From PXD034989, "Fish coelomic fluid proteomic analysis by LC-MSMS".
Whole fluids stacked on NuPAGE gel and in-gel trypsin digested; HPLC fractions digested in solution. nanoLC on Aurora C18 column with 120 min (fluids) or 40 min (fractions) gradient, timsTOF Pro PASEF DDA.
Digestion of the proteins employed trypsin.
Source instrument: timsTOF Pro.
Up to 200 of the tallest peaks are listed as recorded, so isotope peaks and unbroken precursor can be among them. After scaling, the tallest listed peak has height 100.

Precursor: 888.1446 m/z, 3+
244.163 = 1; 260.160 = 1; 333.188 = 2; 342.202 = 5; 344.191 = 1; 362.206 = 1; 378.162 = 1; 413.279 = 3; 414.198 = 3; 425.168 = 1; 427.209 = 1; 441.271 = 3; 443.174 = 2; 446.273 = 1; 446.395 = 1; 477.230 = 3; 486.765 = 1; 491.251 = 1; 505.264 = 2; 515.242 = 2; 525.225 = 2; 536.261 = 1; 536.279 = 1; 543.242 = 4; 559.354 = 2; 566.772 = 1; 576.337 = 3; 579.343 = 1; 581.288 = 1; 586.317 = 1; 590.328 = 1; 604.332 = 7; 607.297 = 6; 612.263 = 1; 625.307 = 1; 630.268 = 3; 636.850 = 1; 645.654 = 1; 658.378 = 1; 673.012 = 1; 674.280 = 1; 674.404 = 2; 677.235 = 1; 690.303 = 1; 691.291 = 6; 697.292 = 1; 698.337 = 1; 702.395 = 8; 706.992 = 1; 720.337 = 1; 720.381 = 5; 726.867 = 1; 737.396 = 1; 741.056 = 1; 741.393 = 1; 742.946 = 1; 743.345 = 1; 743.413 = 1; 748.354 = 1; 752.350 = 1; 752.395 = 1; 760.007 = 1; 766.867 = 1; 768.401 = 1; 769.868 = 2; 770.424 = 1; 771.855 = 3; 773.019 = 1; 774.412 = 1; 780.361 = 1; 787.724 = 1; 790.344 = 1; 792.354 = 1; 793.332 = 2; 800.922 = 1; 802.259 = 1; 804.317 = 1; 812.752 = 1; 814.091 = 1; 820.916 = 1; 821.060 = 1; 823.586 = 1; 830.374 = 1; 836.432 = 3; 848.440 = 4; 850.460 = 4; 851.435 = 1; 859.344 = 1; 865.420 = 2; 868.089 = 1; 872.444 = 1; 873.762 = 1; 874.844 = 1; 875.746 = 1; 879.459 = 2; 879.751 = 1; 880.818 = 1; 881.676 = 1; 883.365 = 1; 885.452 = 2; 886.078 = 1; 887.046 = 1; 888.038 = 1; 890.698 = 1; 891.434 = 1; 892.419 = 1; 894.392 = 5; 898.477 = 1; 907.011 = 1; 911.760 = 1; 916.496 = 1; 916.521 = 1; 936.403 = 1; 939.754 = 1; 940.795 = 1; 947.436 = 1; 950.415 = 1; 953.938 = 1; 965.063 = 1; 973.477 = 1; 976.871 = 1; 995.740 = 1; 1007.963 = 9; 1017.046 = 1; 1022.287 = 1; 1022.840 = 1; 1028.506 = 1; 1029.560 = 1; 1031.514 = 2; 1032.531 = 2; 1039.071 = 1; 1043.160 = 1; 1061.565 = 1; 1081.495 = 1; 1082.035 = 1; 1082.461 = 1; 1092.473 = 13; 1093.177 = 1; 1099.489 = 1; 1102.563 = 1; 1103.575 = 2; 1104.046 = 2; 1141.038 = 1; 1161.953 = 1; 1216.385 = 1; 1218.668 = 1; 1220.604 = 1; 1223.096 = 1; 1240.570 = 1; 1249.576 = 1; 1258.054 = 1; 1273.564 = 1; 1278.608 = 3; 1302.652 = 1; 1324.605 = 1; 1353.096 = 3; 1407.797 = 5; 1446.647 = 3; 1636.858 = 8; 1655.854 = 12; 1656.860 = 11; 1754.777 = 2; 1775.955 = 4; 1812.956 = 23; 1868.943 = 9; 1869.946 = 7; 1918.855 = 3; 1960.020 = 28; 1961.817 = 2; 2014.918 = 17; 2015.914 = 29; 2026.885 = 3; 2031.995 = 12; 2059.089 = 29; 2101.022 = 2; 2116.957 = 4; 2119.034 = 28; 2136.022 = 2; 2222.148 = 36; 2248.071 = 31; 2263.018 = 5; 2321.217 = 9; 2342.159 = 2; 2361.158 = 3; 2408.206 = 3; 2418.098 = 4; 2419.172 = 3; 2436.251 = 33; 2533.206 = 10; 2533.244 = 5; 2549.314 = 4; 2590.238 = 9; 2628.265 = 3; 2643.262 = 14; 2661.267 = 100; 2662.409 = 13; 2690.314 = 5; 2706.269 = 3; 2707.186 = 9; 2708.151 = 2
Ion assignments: 333.188 -> y3 +ASR; 446.273 -> y4 +I; 559.354 -> y5 +L; 1029.560 -> y9; 1812.956 -> y17; 1960.020 -> y18 +F; 2059.089 -> y19 +V; 2222.148 -> y20 +Y; 2321.217 -> y21 +V; 774.412 -> y21+++; 2436.251 -> y22 +D; 812.752 -> y22+++; 2549.314 -> y23 +L; 342.202 -> b3 +LLD; 441.271 -> b4 +V; 604.332 -> b5 +Y; 586.317 -> b5-H2O; 576.337 -> a5; 2662.409 -> precursor; 362.206 -> internal VYV; 477.230 -> internal DVYV; 491.251 -> internal LDVY
Assignment: LLDVYVFGVGDNVNKNELNLIASR (90%)
Mods: none | Chemical formula: C119H192N32O37 | Calculated monoisotopic mass: 2661.4126 Da | Error: -0.2 ppm | Bond coverage: 11 of 23 | Neutral mass: 2661.412 Da | Stretches of unproven order: G8-K15, N16-N19, A22-R24